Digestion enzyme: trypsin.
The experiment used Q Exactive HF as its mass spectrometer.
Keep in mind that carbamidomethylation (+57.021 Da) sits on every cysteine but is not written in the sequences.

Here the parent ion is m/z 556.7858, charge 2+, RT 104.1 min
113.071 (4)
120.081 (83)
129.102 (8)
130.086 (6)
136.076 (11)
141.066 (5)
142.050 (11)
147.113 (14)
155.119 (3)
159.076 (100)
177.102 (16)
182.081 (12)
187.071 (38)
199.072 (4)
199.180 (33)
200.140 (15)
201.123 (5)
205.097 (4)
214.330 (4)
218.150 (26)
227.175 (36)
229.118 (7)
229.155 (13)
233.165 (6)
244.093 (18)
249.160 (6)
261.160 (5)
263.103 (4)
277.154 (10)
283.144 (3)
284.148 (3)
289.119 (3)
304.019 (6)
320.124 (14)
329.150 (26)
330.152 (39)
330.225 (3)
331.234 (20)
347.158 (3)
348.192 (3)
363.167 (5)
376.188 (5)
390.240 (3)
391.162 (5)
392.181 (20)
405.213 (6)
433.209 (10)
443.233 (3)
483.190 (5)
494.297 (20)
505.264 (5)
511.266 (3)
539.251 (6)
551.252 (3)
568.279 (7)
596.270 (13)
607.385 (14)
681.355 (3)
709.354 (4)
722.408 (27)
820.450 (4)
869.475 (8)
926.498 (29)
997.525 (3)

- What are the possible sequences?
  N[+0.9840]AGFDIYIAK (99%)

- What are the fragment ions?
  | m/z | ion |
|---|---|
| 120.081 | immonium F |
| 129.102 | y1-H2O |
| 130.086 | y1-NH3 |
| 136.076 | immonium Y |
| 147.113 | y1 |
| 159.076 | a2 |
| 177.102 | internal GF-CO |
| 187.071 | b2 |
| 200.140 | y2-H2O |
| 201.123 | y2-NH3 |
| 205.097 | internal GF |
| 218.150 | y2 |
| 229.118 | internal DI |
| 244.093 | b3 |
| 249.160 | internal IY-CO |
| 263.103 | internal FD |
| 277.154 | internal IY |
| 320.124 | internal GFD |
| 331.234 | y3 |
| 348.192 | internal YIA |
| 363.167 | a4 |
| 376.188 | internal FDI |
| 390.240 | internal IYI |
| 391.162 | b4 |
| 392.181 | internal DIY |
| 433.209 | internal GFDI |
| 494.297 | y4 |
| 505.264 | internal DIYI |
| 539.251 | internal FDIY |
| 607.385 | y5 |
| 722.408 | y6 |
| 869.475 | y7 |
| 926.498 | y8 |

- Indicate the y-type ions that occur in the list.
  y1, y2, y3, y4, y5, y6, y7 and y8.

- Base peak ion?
  The signal at m/z 159.076 is annotated a2: the first 2 residues (NA), charge 1+, minus CO.

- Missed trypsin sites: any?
  There are none.